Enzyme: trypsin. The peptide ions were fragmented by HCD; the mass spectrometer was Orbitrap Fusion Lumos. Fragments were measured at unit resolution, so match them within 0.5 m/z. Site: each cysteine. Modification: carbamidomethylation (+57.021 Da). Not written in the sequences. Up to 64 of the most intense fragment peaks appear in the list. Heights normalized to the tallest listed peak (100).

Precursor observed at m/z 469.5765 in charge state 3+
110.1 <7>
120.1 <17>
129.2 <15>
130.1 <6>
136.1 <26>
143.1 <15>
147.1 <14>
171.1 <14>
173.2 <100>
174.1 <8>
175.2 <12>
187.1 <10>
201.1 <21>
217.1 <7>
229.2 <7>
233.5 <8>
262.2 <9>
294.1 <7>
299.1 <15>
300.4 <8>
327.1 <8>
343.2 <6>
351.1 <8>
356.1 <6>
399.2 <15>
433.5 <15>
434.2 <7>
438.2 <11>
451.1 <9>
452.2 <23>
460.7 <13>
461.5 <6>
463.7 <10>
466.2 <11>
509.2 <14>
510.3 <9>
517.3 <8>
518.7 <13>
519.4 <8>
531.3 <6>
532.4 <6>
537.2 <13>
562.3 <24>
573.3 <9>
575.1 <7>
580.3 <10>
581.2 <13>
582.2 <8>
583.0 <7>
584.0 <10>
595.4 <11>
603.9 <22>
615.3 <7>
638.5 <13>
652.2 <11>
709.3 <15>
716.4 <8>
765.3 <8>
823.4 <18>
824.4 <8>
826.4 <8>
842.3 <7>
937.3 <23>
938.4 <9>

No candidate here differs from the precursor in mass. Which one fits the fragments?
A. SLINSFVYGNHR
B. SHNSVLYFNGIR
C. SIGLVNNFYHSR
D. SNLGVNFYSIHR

C fits best.

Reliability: 99%
Fragment assignments: [(175.2, "y1+ +R"), (262.2, "y2+ +S"), (399.2, "y3+ +H"), (562.3, "y4+ +Y"), (709.3, "y5+ +F"), (823.4, "y6+ +N"), (937.3, "y7+ +N"), (518.7, "y8++ +V"), (603.9, "y10++ +GL"), (201.1, "b2+ +SI"), (573.3, "b10++"), (173.2, "a2+"), (343.2, "a4+"), (463.7, "parent-H2O+++"), (110.1, "immonium H"), (120.1, "immonium F"), (136.1, "immonium Y"), (824.4, "y6+ isotope"), (938.4, "y7+ isotope")]